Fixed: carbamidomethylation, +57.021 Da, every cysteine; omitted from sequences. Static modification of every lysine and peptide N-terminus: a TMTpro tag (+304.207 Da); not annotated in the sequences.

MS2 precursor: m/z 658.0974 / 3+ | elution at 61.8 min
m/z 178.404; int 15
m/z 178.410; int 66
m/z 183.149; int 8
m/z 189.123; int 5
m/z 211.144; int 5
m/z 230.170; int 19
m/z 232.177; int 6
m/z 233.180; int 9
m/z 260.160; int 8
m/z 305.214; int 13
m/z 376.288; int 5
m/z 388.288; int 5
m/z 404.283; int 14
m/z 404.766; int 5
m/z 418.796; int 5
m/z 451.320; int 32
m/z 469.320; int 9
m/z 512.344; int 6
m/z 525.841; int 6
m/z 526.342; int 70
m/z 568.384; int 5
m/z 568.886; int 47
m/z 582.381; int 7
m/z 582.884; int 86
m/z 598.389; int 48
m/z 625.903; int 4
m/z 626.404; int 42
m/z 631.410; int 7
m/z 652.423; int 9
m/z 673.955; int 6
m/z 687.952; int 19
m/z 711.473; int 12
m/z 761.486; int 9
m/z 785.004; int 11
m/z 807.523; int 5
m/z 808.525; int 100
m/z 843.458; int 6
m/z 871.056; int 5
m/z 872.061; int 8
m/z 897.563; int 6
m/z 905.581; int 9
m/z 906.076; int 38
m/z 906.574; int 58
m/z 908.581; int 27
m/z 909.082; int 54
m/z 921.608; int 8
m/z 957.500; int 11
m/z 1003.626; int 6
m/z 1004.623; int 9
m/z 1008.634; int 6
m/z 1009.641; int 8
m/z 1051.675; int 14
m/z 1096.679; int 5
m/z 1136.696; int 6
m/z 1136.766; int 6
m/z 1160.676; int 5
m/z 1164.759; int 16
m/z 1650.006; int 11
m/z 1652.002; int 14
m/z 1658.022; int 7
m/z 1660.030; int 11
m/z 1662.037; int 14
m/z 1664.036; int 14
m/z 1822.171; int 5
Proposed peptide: VKTNLPIFK 99%
PTMs: only the fixed ones
Elemental formula: C75[13C]21H161N15[15N]6O21
Theoretical neutral mass: 1971.2703 Da
Precursor error: +0.1 ppm
Share of listed intensity explained: 46%
Backbone bonds with an ion: 8 of 8
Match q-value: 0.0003
Source protein: Sorting nexin-3 (SNX3, O60493)
Residues: 53-61
Organism: Homo sapiens
Measured neutral mass: 1971.270 Da
Stretches of unproven order: none
Peaks accounted for:
183.15 → int. LP-CO
211.14 → int. LP
305.21 → cleaved tag
376.29 → a1
404.28 → b1
404.77 → y4(2+)
418.80 → b2(2+)
451.32 → y1
469.32 → b3(2+)
526.34 → b4(2+)
582.88 → b5(2+)
598.39 → y2
631.41 → b6(2+)
652.42 → prec-NH3(3+)
687.95 → b7(2+)
711.47 → y3
761.49 → b8(2+)
785.00 → y8(2+)
808.53 → y4
921.61 → y5
1051.68 → b4
1136.70 → y7
1136.77 → a5
1164.76 → b5

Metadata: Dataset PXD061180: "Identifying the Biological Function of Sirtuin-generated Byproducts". Sampled organism(s): Homo sapiens. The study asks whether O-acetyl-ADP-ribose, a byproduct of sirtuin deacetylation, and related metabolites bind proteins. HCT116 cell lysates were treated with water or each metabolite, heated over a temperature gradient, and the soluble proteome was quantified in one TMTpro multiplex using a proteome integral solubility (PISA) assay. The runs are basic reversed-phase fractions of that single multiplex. Sample conditions: strain: HCT116; material: cell lysate; extract: soluble fraction after 48-58 °C heat gradient; multiplexed treatments: water control, O-acetyl-ADP-ribose, ADP-ribose, nicotinamide, NAD, AMP (1 mM each). Proteins were digested with trypsin. The mass spectrometer used was Orbitrap Fusion Lumos, with HCD as the fragmentation method.